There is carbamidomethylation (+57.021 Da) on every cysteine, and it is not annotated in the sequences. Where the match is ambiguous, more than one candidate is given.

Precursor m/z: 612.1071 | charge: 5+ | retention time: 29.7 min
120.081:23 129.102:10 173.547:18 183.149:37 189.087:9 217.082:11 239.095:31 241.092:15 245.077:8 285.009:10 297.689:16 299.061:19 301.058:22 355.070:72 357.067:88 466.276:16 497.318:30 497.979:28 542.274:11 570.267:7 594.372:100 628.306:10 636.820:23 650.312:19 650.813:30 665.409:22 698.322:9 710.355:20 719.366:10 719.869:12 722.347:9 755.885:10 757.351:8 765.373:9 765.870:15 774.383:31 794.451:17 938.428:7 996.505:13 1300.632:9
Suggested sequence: APTSHDLKPPNNFQPISESSDEAPPPRK (confidence 90%)
Chemical formula: C133H206N38O45
Backbone bonds with an ion: 11 of 27
Observed mass: 3055.499 Da
Residues the ladder does not order: A1-L7, K8-N12, P15-I16, S17-E18, S20-D21, P25-K28
Explained peaks: 497.318 (y4); 594.372 (y5 +P); 297.689 (y5++); 665.409 (y6 +A); 794.451 (y7 +E); 996.505 (y9 +SD); 542.274 (y10++ +S); 650.312 (y12++ +SE); 722.347 (b7); 636.820 (b12++); 710.355 (b13++ +F); 774.383 (b14++ +Q); 129.102 (y1-H2O); 628.306 (b12-NH3++); 765.373 (b14-H2O++); 765.870 (b14-NH3++); 189.087 (TS internal); 217.082 (SE internal); 245.077 (DE internal); 570.267 (PPNNF internal); 698.322 (PPNNFQ internal); 120.081 (immonium F); 650.813 (y12++ iso1)

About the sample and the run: Cleaved with trypsin. Run on Orbitrap Fusion.